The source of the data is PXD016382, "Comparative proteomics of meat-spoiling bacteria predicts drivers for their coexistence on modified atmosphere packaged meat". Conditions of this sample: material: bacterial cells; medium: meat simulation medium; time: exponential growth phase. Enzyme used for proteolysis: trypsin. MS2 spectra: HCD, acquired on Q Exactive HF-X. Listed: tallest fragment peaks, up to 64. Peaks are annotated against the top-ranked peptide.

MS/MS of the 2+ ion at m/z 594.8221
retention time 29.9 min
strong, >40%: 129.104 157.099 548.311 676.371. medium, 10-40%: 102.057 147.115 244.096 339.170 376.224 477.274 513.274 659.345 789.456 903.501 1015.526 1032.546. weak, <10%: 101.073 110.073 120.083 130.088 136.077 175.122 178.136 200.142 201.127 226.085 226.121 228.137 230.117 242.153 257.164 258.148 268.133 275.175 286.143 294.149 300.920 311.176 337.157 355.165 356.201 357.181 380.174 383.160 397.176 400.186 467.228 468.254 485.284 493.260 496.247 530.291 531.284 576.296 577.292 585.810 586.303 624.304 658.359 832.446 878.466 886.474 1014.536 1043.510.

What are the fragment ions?
101.073 is imm(Q) | 102.057 is imm(E) | 129.104 is a2 | 130.088 is y1-NH3 | 147.115 is y1 | 157.099 is b2 | 200.142 is internal-NL-CO | 226.085 is internal-EN-H2O | 228.137 is internal-NL | 230.117 is internal-TQ | 242.153 is internal-LQ | 244.096 is internal-EN | 257.164 is y2-H2O | 258.148 is a3 | 268.133 is b3-H2O | 275.175 is y2 | 286.143 is b3 | 339.170 is internal-ENL-H2O | 357.181 is internal-ENL | 376.224 is y3 | 383.160 is b4-NH3 | 400.186 is b4 | 477.274 is y4 | 496.247 is b5-NH3 | 513.274 is b5 | 531.284 is y5-NH3 | 548.311 is y5 | 586.303 is p-NH3²⁺ | 624.304 is b6-NH3 | 658.359 is y6-H2O | 659.345 is y6-NH3 | 676.371 is y6 | 789.456 is y7 | 886.474 is y8-NH3 | 903.501 is y8 | 1014.536 is y9-H2O | 1015.526 is y9-NH3 | 1032.546 is y9

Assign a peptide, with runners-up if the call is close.
GVENLQATTQK
Match confidence: very strong

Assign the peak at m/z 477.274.
m/z 477.274 is assigned as y4, that is, the last 4 residues (TTQK), charge 1+.

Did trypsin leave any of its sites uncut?
Missed cleavages: none.

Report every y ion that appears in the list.
y1, y2, y3, y4, y5, y6, y7, y8 and y9.